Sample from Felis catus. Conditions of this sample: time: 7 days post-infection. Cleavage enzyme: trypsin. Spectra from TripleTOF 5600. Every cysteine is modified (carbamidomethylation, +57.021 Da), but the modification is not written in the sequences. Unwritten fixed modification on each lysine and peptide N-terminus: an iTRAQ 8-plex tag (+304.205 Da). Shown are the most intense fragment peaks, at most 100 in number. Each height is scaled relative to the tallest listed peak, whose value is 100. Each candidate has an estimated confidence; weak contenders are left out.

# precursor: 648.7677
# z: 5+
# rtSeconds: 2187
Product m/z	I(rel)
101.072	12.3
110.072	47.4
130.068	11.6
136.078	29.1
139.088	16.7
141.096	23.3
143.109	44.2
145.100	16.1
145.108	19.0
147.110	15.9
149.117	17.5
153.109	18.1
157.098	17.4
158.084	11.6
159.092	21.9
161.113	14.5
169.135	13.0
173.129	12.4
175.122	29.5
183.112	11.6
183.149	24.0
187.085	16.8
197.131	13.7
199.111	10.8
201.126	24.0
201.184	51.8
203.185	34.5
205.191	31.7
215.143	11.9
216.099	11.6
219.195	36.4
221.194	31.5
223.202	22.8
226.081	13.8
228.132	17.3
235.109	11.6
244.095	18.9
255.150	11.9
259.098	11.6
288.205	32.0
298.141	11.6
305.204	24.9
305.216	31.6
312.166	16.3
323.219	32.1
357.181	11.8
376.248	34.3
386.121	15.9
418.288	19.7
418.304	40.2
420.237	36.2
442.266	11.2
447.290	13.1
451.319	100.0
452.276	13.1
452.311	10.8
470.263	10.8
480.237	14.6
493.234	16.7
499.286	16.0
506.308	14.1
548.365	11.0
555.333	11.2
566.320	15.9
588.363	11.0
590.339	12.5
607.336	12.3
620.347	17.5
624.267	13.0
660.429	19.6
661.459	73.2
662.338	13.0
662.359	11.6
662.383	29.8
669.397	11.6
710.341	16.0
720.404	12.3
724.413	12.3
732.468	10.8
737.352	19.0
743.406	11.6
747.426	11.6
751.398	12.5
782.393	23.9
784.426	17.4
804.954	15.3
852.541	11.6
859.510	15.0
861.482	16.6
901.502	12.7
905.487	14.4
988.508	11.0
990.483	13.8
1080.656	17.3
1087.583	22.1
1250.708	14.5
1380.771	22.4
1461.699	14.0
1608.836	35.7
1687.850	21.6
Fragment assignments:
- 451.319: y1
- 661.459: y3
- 420.237: b1
- 852.541: b2
- 1080.656: b4
- 1380.771: b7
- 747.426: b8²⁺
- 804.954: b9²⁺
- 861.482: b10²⁺
- 305.216: whole tag
First choice: DKLDGNELDLSLSDLNEVPIK [0.90]
Chemical formula: C121[13C]21H239N34[15N]3O47; Theoretical neutral mass: 3238.8065 Da; Precursor error: -1.3 ppm; Cleavages seen: 9 of 20; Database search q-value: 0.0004; Organism: Felis catus; Observed mass: 3238.802 Da